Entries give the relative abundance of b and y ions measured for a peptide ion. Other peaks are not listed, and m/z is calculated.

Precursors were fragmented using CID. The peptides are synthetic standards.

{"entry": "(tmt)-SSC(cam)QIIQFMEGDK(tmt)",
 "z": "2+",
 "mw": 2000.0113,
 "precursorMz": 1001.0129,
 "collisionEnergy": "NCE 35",
 "productMz": [317.202, 376.276, 404.234, 491.303, 548.324, 564.265, 677.367, 692.323, 719.384, 799.399, 805.408, 808.407, 842.915, 918.492, 955.476, 1046.550, 1083.534, 1193.619, 1196.618, 1309.702, 1324.659, 1437.761, 1453.702, 1510.723, 1597.792, 1625.750, 1684.824],
 "intensity": [40, 1000, 70, 60, 440, 150, 230, 660, 10, 30, 950, 460, 20, 800, 810, 610, 530, 370, 700, 220, 240, 100, 310, 40, 60, 690, 100],
 "assignment": ["b1", "y1", "b2", "y2", "y3", "b3", "y4", "b4", "y10++", "y11++", "b5", "y5", "y12++", "b6", "y6", "b7", "y7", "b8", "y8", "y9", "b9", "y10", "b10", "b11", "y11", "b12", "y12"]}

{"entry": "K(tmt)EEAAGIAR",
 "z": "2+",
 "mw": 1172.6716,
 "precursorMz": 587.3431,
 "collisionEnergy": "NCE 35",
 "productMz": [175.119, 246.156, 279.672, 344.197, 359.240, 379.716, 408.714, 416.262, 464.769, 487.308, 500.287, 558.336, 616.350, 687.387, 758.425, 815.446, 816.421, 928.530, 999.567],
 "intensity": [170, 40, 10, 20, 50, 20, 170, 110, 140, 800, 60, 1000, 680, 680, 260, 490, 250, 430, 620],
 "assignment": ["y1", "y2", "y6++", "b4++", "y3", "b5++", "y8++", "y4", "b7++", "b2", "b8++", "y6", "b3", "b4", "b5", "b6", "y8", "b7", "b8"]}

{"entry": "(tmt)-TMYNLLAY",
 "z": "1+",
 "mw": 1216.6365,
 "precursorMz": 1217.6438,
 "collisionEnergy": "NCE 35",
 "productMz": [462.258, 625.322, 739.365, 852.449, 965.533, 1036.570],
 "intensity": [40, 80, 300, 590, 970, 1000],
 "assignment": ["b2", "b3", "b4", "b5", "b6", "b7"]}